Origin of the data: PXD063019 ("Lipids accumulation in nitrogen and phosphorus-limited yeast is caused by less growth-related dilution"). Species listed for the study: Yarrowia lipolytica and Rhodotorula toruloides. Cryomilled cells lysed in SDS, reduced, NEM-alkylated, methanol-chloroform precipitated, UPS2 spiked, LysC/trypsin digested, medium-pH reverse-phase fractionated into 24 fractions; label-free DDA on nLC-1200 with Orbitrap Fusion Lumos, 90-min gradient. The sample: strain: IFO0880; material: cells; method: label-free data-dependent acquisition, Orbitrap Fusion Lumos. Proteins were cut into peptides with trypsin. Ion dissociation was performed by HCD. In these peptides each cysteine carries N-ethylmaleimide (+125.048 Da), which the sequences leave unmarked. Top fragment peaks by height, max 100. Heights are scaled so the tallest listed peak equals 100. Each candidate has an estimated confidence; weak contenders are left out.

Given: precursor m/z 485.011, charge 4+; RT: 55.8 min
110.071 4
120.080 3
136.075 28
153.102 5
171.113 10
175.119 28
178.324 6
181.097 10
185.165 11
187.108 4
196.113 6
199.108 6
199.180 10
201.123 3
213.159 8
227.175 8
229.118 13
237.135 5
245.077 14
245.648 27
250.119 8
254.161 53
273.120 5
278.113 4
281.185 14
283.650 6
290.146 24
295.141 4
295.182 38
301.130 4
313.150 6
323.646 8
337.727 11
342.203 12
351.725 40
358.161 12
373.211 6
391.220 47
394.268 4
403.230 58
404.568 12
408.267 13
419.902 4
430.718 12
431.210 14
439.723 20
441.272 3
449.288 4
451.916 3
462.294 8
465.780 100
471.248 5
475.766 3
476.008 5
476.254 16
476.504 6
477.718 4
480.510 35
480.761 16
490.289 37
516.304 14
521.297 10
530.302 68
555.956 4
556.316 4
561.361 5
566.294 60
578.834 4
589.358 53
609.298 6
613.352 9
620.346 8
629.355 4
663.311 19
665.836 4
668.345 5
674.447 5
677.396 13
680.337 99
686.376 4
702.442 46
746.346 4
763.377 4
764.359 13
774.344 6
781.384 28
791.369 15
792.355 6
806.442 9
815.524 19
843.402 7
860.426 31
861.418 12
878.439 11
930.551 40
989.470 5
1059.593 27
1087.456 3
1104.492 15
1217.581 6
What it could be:
- RPHVVILDEPTNYLDR [firm]
Modified residues: none | Elemental formula: C86H137N25O26 | Calculated monoisotopic mass: 1936.0167 Da | Bond coverage: 14 of 15 | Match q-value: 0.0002 | Neutral mass: 1936.015 Da | Stretches of unproven order: R1-P2
Annotated peaks:
- imm(H), 110.071
- imm(Y), 136.075
- PT-CO internal, 171.113
- y1, 175.119
- PT-H2O internal, 181.097
- VI-CO internal, 185.165
- b3-H2O++, 187.108
- b3++, 196.113
- PT internal, 199.108
- IL-CO internal, 199.180
- LD-CO internal, 201.123
- VI internal, 213.159
- IL internal, 227.175
- LD internal, 229.118
- b2-NH3, 237.135
- DE internal, 245.077
- b4++, 245.648
- NY-CO internal, 250.119
- b2, 254.161
- y2-NH3, 273.120
- NY internal, 278.113
- y4++, 283.650
- y2, 290.146
- PTN-H2O internal, 295.141
- b5++, 295.182
- PTN internal, 313.150
- ILD internal, 342.203
- b6++, 351.725
- LDE internal, 358.161
- b3-H2O, 373.211
- b3, 391.220
- y3, 403.230
- b7++, 408.267
- b11+++, 419.902
- y7-H2O++, 430.718
- y7-NH3++, 431.210
- y7++, 439.723
- VILD internal, 441.272
- HVVI internal, 449.288
- a4, 462.294
- b8++, 465.780
- ILDE internal, 471.248
- precursor-H2O++++, 480.510
- precursor-H2O++++ isotope, 480.761
- b4, 490.289
- b9-H2O++, 521.297
- b9++, 530.302
- a5, 561.361
- y4, 566.294
- b10++, 578.834
- b5, 589.358
- y10-H2O++, 609.298
- b11-H2O++, 620.346
- b11++, 629.355
- y5-NH3, 663.311
- y11-H2O++, 665.836
- a6, 674.447
- y5, 680.337
- b12++, 686.376
- b6, 702.442
- y6-H2O, 763.377
- y6-NH3, 764.359
- y6, 781.384
- b7, 815.524
- y7-H2O, 860.426
- y7-NH3, 861.418
- y7, 878.439
- b8, 930.551
- y8-H2O, 989.470
- b9, 1059.593
- y9-H2O, 1104.492
- y10-H2O, 1217.581